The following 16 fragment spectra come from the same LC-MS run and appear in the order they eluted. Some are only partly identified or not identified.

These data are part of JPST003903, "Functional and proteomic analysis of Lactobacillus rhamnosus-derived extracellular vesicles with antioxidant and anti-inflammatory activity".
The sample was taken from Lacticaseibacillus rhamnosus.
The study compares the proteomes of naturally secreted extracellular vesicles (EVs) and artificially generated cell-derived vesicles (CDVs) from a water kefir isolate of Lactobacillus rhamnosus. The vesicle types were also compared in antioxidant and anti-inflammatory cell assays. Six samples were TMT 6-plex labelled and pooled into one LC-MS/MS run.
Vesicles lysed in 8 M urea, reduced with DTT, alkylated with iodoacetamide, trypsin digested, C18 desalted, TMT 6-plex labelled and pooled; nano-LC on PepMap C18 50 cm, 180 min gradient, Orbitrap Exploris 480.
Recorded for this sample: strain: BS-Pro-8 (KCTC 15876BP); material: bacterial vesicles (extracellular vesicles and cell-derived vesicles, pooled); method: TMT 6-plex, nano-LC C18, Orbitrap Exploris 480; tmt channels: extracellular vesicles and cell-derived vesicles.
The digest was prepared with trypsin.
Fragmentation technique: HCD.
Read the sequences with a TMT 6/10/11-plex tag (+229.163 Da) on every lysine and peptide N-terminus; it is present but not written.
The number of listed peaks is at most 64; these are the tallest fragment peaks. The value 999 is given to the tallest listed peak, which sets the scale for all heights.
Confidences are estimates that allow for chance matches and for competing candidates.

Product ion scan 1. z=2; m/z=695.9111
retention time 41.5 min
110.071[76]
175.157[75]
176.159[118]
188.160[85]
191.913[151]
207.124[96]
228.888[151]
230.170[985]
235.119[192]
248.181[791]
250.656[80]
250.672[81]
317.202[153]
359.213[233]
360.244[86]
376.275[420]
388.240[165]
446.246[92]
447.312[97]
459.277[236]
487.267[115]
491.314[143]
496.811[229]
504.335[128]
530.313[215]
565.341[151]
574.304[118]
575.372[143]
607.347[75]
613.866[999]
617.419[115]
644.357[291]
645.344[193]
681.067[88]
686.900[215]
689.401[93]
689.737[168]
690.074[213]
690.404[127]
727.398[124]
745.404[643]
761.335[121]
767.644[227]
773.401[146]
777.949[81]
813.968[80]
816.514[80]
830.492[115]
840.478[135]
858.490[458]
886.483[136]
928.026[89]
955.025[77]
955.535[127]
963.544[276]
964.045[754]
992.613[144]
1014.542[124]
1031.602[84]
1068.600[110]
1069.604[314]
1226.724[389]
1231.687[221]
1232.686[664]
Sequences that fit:
#1 ESQAQLQK at M+1 | highly likely
What each peak is: 230.170 tag ion, 359.213 b(1), 376.275 y(1), 446.246 b(2), 504.335 y(2), 574.304 b(3), 617.419 y(3), 645.344 b(4), 686.900 p-NH3^2, 745.404 a(5), 773.401 b(5), 816.514 y(5), 858.490 a(6), 886.483 b(6), 1014.542 b(7), 1031.602 y(7)

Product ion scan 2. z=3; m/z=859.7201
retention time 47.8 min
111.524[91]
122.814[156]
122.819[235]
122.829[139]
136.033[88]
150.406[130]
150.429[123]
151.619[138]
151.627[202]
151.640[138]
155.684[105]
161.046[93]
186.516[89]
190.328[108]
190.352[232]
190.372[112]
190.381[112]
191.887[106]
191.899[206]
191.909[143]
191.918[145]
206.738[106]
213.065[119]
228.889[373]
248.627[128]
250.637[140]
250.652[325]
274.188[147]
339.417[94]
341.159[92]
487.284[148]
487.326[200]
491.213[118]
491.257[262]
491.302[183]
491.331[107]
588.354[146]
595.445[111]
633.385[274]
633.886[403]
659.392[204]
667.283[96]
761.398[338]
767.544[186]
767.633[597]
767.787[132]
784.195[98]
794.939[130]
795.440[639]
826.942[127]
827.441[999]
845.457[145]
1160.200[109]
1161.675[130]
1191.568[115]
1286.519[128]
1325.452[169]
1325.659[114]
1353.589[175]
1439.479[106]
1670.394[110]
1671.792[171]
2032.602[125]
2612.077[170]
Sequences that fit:
#1 GSTIAADGSSDVAEDDENSHDVR at M+1 | about even
#2 GSTIAADGSSDVAEDDEN(deam)SHDVR | less likely
The 1 Da shift has two readings: isotope or deamidation.
What each peak is under the best match: 274.188 y(2), 588.354 b(4), 659.392 b(5), 827.441 b(7)-H2O, 845.457 b(7), 1191.568 b(11), 1286.519 y(11)

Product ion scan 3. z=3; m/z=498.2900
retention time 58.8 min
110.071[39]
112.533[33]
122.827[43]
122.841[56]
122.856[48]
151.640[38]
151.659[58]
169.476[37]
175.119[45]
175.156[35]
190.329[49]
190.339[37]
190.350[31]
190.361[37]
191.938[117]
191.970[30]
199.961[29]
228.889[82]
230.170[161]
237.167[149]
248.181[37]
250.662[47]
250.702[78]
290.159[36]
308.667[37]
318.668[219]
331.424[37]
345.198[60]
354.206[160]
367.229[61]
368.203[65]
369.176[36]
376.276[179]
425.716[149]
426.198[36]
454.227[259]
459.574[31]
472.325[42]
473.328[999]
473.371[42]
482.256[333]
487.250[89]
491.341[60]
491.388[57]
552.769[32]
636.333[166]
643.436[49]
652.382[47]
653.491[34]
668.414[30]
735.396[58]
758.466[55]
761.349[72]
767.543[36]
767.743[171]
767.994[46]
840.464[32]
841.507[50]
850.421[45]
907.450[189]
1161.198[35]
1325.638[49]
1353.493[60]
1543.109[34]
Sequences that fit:
#1 HDPGVN(deam)GLPK | almost certain
What each peak is: 110.071 imm H, 230.170 tag ion, 237.167 y(2)^2, 290.159 b(3)^2, 318.668 b(4)^2, 367.229 b(1), 368.203 b(5)^2, 369.176 internal DPGV, 376.276 y(1), 425.716 b(6)^2, 426.198 internal PGVN(deam)G, 454.227 b(7)^2, 473.328 y(2), 482.256 b(2), 636.333 b(4), 643.436 y(4), 735.396 b(5), 758.466 y(5), 850.421 b(6), 907.450 b(7)

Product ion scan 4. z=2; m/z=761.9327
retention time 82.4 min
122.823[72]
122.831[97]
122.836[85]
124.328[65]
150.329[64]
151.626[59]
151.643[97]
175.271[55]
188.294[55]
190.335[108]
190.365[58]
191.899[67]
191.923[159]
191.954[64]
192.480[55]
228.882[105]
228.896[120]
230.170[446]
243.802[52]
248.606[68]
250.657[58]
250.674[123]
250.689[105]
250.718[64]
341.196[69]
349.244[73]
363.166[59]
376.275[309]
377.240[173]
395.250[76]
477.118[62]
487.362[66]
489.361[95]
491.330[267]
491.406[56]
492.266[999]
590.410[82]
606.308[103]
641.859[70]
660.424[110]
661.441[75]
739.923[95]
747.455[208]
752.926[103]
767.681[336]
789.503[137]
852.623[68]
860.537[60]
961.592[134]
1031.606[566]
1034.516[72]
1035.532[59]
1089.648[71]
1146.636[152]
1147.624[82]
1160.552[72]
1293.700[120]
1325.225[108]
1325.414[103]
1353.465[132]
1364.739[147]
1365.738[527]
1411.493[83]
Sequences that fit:
#1 FN(deam)NQGAATLK | almost certain
What each peak is: 230.170 tag ion, 349.244 a(1), 376.275 y(1), 377.240 b(1), 395.250 y(6)^2, 489.361 y(2), 492.266 b(2), 590.410 y(3), 606.308 b(3), 661.441 y(4), 752.926 p-H2O^2, 789.503 y(6), 1031.606 y(8), 1034.516 b(8), 1146.636 y(9)

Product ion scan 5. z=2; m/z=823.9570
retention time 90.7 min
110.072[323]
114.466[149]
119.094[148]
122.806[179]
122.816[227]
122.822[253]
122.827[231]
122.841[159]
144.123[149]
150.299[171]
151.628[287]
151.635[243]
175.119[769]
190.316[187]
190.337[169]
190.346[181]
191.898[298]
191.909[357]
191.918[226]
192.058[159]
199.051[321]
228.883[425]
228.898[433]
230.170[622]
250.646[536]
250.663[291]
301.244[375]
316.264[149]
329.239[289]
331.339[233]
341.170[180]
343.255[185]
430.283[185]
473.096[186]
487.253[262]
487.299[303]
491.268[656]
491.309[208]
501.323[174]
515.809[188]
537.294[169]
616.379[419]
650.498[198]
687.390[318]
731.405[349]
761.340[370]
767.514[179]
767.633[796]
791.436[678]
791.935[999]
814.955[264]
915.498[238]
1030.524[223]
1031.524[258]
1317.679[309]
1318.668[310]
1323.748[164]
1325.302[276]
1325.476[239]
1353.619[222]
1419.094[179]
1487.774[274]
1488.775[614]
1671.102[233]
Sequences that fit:
#1 VTQEIDDQVTIR at M+1 | almost certain
What each peak is: 175.119 y(1), 230.170 tag ion, 301.244 a(1), 329.239 b(1), 430.283 b(2), 616.379 y(5), 687.390 b(4), 731.405 y(6), 915.498 b(6), 1030.524 b(7), 1031.524 b(7) M+1, 1317.679 y(11)

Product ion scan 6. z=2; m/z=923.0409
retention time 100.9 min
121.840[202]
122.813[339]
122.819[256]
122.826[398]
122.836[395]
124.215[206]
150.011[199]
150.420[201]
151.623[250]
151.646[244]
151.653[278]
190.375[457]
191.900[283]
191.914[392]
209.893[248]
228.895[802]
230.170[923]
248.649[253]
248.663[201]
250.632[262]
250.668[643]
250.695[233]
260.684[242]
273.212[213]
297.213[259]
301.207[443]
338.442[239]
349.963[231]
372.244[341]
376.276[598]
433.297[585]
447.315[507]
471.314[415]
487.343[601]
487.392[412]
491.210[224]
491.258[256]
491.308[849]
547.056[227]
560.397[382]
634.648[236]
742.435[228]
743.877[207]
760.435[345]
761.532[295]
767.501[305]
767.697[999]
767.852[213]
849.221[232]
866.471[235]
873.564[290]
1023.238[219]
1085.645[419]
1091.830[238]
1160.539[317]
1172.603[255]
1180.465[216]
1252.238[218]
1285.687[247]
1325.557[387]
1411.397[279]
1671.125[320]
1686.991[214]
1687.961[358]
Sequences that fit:
#1 AAVTSTPDAELIAK | almost certain
What each peak is: 230.170 tag ion, 273.212 a(1), 301.207 b(1), 372.244 b(2), 376.276 y(1), 447.315 y(2), 471.314 b(3), 560.397 y(3), 742.435 b(6)-H2O, 760.435 b(6), 873.564 y(6), 1085.645 y(8), 1172.603 b(10), 1285.687 b(11)

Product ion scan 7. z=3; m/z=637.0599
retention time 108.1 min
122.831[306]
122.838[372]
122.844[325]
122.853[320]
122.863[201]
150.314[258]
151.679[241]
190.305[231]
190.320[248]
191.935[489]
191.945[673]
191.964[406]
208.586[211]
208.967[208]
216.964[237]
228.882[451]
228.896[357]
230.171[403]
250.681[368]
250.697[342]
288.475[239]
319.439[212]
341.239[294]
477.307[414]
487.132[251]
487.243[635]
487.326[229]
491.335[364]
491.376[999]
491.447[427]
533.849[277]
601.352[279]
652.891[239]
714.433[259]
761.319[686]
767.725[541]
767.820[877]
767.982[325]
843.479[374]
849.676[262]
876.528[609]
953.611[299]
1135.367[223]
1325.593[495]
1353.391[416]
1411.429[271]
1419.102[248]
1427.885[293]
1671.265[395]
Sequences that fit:
#1 NTVGIEIPNLKPR | more likely than not
What each peak is: 230.171 tag ion, 477.307 y(6)^2, 533.849 y(7)^2, 601.352 b(4), 714.433 b(5), 843.479 b(6), 953.611 y(6)

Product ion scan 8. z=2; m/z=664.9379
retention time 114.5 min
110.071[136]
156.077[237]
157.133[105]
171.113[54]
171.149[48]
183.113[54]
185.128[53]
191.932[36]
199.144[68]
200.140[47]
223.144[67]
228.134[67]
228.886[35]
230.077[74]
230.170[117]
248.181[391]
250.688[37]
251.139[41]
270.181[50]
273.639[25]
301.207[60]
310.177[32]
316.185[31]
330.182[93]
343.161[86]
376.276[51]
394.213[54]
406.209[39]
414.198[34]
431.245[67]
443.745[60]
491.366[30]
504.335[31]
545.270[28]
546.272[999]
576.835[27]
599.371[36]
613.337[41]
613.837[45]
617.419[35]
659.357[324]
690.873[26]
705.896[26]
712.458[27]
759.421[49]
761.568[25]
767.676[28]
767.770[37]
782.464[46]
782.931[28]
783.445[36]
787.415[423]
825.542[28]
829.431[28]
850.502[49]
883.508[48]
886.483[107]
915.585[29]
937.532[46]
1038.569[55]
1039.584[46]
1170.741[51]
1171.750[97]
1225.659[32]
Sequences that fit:
#1 ALANILQK | more likely than not
What each peak is: 230.170 tag ion, 301.207 b(1), 376.276 y(1), 504.335 y(2), 599.371 b(4), 617.419 y(3), 712.458 b(5), 825.542 b(6), 915.585 y(6)

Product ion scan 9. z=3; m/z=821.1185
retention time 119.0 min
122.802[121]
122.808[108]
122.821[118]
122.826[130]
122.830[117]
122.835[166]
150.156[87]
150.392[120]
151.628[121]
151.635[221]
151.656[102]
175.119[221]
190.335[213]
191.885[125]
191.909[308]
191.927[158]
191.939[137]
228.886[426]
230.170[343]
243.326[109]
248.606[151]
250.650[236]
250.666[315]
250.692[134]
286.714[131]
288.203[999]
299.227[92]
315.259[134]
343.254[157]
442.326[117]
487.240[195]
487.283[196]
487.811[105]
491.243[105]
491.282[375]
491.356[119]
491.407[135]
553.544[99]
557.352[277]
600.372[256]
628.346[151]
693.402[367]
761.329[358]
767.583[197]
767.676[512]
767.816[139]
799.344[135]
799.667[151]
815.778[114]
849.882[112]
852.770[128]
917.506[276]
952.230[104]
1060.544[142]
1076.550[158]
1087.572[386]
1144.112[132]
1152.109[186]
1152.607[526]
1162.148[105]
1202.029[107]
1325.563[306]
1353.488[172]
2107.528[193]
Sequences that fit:
#1 IVDQFEN(deam)ADTIKPQDLR | highly likely
What each peak is: 175.119 y(1), 230.170 tag ion, 288.203 y(2), 315.259 a(1), 343.254 b(1), 442.326 b(2), 557.352 b(3), 600.372 y(8)^2, 628.346 y(5), 693.402 y(10)^2, 917.506 b(12)^2, 1076.550 b(7), 1087.572 b(15)^2, 1144.112 b(16)^2

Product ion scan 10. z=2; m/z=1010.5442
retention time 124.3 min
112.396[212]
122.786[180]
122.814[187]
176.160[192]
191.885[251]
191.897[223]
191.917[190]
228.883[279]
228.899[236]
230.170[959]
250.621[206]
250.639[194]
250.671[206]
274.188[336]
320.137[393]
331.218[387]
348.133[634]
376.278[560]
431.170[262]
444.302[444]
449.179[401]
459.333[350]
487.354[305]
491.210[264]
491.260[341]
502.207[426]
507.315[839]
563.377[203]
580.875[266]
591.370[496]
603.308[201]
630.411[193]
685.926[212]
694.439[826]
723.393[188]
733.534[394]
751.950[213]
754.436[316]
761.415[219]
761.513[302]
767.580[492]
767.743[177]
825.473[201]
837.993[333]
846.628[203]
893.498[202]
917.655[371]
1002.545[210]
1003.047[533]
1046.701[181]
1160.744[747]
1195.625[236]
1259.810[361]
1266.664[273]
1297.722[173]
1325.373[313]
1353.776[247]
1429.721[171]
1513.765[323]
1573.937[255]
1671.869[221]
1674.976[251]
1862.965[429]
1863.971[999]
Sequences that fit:
#1 TLFYAGSSAGITN(deam)MK | almost certain
What each peak is: 230.170 tag ion, 331.218 b(1), 376.278 y(1), 444.302 b(2), 507.315 y(2), 563.377 a(3), 591.370 b(3), 723.393 y(4), 754.436 b(4), 825.473 b(5), 893.498 y(6), 1195.625 y(10), 1266.664 y(11), 1429.721 y(12), 1513.765 b(13), 1671.869 y(14)-H2O

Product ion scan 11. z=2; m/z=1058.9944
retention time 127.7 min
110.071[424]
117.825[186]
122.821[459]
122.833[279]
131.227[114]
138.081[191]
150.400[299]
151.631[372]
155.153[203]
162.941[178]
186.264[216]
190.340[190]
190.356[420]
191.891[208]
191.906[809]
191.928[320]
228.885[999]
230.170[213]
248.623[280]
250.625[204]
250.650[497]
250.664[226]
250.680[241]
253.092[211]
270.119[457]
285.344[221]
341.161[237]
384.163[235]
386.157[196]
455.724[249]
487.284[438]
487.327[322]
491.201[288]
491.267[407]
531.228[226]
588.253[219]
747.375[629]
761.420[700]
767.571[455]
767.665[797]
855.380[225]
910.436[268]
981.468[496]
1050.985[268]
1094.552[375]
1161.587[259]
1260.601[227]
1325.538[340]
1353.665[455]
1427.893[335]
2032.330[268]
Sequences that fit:
#1 DTSVDYALSNSFGFGGHN | highly likely
What each peak is: 110.071 imm H, 230.170 tag ion, 253.092 y(2)-NH3, 270.119 y(2), 384.163 y(4), 531.228 y(5), 588.253 y(6), 747.375 b(5), 910.436 b(6), 981.468 b(7), 1094.552 b(8)

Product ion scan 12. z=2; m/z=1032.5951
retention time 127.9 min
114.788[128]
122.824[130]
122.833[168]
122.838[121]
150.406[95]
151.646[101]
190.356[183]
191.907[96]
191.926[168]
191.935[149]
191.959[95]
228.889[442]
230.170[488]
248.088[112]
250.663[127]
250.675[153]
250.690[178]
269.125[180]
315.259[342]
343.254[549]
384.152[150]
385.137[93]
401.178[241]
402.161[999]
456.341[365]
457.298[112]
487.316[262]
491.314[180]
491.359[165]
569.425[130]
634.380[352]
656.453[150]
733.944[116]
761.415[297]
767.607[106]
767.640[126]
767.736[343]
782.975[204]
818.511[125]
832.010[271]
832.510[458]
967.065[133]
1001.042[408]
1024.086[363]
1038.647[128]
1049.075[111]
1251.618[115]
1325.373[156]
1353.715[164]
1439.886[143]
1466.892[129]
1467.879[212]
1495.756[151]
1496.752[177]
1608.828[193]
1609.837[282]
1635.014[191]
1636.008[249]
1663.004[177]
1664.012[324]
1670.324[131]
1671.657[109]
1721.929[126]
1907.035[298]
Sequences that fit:
#1 LILSSGVRPNSLPVPGND | more likely than not
What each peak is: 230.170 tag ion, 248.088 y(2), 269.125 internal PGN, 315.259 a(1), 343.254 b(1), 384.152 y(4)-H2O, 385.137 y(4)-NH3, 402.161 y(4), 456.341 b(2), 569.425 b(3), 656.453 b(4), 733.944 b(12)^2, 832.010 b(14)^2, 832.510 b(14)^2 M+1, 1024.086 p-NH3^2, 1038.647 b(8)-NH3, 1466.892 b(12), 1495.756 y(15), 1496.752 y(15) M+1, 1608.828 y(16), 1609.837 y(16) M+1, 1635.014 a(14), 1636.008 a(14) M+1, 1663.004 b(14), 1664.012 b(14) M+1, 1721.929 y(17)

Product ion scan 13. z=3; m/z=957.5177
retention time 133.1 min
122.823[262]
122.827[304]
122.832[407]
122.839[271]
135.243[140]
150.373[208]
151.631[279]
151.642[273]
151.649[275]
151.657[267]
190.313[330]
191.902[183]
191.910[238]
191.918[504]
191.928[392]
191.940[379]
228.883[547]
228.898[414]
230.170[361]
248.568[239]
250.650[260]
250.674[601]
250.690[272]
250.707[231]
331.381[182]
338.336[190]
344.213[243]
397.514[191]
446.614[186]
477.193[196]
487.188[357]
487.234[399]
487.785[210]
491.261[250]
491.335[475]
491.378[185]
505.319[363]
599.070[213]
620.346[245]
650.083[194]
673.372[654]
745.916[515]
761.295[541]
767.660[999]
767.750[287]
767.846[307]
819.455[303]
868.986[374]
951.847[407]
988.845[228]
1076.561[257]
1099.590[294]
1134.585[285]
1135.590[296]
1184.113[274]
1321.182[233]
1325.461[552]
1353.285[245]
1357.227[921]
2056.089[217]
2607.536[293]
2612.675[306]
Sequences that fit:
#1 NLTDTPFKDFVSAEQVDEK | highly likely
What each peak is: 230.170 tag ion, 344.213 b(1), 505.319 y(2), 620.346 y(3), 673.372 b(4), 745.916 b(9)^2, 819.455 b(10)^2, 868.986 b(11)^2, 951.847 p-NH3^3, 1076.561 b(15)^2, 1099.590 y(15)^2, 1134.585 y(8), 1135.590 y(8) M+1

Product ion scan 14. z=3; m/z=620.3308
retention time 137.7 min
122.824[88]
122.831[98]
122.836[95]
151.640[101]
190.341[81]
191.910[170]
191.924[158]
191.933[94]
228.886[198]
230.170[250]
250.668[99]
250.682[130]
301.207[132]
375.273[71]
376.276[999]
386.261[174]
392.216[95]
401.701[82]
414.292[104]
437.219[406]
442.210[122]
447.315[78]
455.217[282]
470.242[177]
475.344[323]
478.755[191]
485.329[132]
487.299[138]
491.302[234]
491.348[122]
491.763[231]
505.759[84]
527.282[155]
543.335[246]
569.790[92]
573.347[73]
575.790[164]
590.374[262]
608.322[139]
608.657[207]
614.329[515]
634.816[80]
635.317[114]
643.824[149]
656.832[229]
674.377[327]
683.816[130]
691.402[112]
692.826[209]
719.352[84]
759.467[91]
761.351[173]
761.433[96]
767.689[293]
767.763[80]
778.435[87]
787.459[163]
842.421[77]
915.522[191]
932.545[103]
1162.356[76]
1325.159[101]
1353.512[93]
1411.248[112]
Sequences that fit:
#1 AIEMLQAAGMDVK, carrying an aluminium ion in place of three protons (+23.958 Da) at an undetermined site | highly likely
What each peak is: 230.170 tag ion, 301.207 b(1), 376.276 y(1), 401.701 y(5)^2, 414.292 b(2), 437.219 y(6)^2, 475.344 y(2), 543.335 b(3), 614.329 y(3), 674.377 b(4), 759.467 a(5), 787.459 b(5), 915.522 b(6)

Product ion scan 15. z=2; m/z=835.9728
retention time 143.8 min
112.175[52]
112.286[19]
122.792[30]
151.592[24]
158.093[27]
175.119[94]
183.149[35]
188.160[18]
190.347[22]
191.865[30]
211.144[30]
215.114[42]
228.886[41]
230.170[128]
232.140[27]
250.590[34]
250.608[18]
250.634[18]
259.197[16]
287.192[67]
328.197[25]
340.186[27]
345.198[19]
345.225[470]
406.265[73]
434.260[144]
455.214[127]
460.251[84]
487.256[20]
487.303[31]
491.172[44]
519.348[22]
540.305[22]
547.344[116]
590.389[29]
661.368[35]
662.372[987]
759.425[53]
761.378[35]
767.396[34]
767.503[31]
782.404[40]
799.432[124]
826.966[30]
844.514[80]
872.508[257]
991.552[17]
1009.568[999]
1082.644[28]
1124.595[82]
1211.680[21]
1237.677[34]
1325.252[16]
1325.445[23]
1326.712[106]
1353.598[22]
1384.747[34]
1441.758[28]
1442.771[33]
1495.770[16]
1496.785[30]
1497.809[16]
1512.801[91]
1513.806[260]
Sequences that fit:
#1 GFLDPIPIEDIGR | almost certain
What each peak is: 158.093 y(1)-NH3, 175.119 y(1), 183.149 internal PI-CO, 211.144 internal PI, 215.114 y(2)-NH3, 230.170 tag ion, 232.140 y(2), 259.197 a(1), 287.192 b(1), 328.197 y(3)-NH3, 340.186 internal PIE, 345.225 y(3), 406.265 a(2), 434.260 b(2), 455.214 internal PIED, 460.251 y(4), 519.348 a(3), 547.344 b(3), 662.372 b(4), 759.425 b(5), 782.404 y(7)-NH3, 799.432 y(7), 826.966 p-H2O^2, 844.514 a(6), 872.508 b(6), 991.552 y(9)-H2O, 1009.568 y(9), 1082.644 b(8), 1124.595 y(10), 1211.680 b(9), 1237.677 y(11), 1326.712 b(10), 1384.747 y(12)

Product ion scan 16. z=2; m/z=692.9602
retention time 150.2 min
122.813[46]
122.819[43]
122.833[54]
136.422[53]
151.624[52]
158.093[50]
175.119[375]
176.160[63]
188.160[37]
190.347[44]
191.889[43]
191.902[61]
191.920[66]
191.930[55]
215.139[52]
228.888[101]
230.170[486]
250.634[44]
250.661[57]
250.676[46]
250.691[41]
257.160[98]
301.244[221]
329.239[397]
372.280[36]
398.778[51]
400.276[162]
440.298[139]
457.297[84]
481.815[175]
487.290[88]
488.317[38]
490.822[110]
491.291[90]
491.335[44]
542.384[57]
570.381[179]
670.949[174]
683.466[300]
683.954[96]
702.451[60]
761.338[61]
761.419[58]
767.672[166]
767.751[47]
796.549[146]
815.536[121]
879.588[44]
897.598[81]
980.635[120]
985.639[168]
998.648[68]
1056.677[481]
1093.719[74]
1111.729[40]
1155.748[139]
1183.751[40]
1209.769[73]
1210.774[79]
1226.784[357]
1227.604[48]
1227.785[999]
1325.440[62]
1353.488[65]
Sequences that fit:
#1 VAGLLLTTLVR | almost certain
What each peak is: 158.093 y(1)-NH3, 175.119 y(1), 215.139 internal LT, 230.170 tag ion, 257.160 y(2)-NH3, 301.244 a(1), 329.239 b(1), 372.280 a(2), 400.276 b(2), 457.297 b(3), 488.317 y(4), 542.384 a(4), 570.381 b(4), 683.466 b(5), 683.954 p-H2O^2, 702.451 y(6), 796.549 b(6), 815.536 y(7), 879.588 b(7)-H2O, 897.598 b(7), 980.635 b(8)-H2O, 985.639 y(9), 998.648 b(8), 1056.677 y(10), 1093.719 b(9)-H2O, 1111.729 b(9)